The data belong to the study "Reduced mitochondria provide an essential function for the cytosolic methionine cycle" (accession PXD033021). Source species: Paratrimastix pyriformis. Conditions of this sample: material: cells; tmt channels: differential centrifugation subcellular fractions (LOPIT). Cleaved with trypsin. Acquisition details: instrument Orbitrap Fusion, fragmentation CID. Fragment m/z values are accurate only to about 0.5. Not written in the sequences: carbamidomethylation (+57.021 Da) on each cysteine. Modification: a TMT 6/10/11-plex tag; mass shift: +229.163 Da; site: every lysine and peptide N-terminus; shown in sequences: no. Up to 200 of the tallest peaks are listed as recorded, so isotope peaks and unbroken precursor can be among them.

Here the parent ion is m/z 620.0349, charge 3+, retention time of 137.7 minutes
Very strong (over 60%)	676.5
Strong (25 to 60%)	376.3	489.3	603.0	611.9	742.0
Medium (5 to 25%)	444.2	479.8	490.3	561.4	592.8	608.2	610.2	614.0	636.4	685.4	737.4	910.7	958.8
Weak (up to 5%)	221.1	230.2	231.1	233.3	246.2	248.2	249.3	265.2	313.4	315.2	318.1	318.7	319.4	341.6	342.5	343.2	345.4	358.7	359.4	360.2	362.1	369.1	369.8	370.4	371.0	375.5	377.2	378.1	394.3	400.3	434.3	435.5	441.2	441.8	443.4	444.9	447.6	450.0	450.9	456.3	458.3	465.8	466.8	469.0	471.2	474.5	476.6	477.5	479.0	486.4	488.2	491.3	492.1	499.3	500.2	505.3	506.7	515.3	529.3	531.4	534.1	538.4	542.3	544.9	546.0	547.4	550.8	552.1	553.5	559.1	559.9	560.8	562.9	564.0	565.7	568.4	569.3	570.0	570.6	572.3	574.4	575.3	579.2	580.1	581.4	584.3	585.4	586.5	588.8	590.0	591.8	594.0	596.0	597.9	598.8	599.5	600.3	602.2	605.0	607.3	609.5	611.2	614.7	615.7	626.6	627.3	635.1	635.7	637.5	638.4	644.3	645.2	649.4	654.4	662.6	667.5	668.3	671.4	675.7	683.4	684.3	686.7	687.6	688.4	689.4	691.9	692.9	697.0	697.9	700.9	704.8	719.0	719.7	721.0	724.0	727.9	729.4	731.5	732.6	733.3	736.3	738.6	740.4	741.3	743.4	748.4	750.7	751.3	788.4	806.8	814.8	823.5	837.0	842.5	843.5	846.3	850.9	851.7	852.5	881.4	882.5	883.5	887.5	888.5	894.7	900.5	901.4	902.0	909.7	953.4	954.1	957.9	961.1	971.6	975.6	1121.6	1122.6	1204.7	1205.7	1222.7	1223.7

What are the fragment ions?
y1 at 376.3; y2 at 489.3; y3 at 636.4; y4 at 737.4; y4^2 at 369.1; y5 at 900.5; y5^2 at 450.9; b3 at 569.3; b6 at 740.4; b7 at 887.5; b7^2 at 444.2; b8 at 958.8; b8^2 at 479.8; b9 at 1121.6; b9^2 at 561.4; b10^2 at 611.9; b11^2 at 685.4; b12^2 at 742.0; y5-H2O at 882.5; b10-H2O at 1204.7; b10-H2O^2 at 603.0; b11-H2O^2 at 676.5; precursor-H2O^3 at 614.0; y1 13C at 377.2; y2 13C at 490.3; y3 13C at 637.5; y4 13C at 738.6; y5-H2O 13C at 883.5; b7 13C at 888.5; y5 13C at 901.4; b9 13C at 1122.6; b10-H2O 13C at 1205.7

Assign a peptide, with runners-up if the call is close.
{"LLIGGGM[Oxidation]AYTFLK": "99%"}